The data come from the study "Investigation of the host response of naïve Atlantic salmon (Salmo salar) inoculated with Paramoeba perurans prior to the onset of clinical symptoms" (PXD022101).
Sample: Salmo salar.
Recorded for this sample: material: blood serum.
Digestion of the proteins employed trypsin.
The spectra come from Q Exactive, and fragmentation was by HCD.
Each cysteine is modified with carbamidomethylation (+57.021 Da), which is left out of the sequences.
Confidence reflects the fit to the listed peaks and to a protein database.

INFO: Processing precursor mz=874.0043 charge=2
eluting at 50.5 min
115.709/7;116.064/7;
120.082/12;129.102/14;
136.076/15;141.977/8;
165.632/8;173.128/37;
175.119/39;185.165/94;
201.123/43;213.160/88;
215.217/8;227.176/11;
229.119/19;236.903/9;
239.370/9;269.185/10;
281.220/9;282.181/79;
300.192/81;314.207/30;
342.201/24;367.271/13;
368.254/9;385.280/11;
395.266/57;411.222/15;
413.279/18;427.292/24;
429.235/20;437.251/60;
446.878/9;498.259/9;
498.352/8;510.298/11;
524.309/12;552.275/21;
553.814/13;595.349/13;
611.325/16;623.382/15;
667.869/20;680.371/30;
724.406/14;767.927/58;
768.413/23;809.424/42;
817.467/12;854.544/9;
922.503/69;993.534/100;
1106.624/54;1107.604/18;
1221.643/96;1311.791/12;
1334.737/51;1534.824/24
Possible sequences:
1. LVSLLDLALEKDYVR - confident, 99%
Modified residues: none
Matched intensity: 83%
Bonds covered: 13 of 14
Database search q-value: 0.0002
From protein: Alpha-amylase (LOC100136478, A0ABM3EGJ1)
Organism: Salmo salar
Observed mass: 1745.994 Da
Marked peaks:
136.076  Imm-Y
173.128  int SL-CO
175.119  y1
185.165  a2
201.123  int SL
213.160  b2
227.176  int LL
229.119  int LD
282.181  b3-H2O
300.192  b3
314.207  int SLL
342.201  int LLD
385.280  a4
395.266  b4-H2O
413.279  b4
429.235  int SLLD
437.251  y3
552.275  y4
553.814  y9++
611.325  y10++
623.382  b6-H2O
667.869  y11++
680.371  y5
724.406  y12++
767.927  y13++
809.424  y6
817.467  y14++
922.503  y7
993.534  y8
1106.624  y9
1221.643  y10
1334.737  y11
1534.824  y13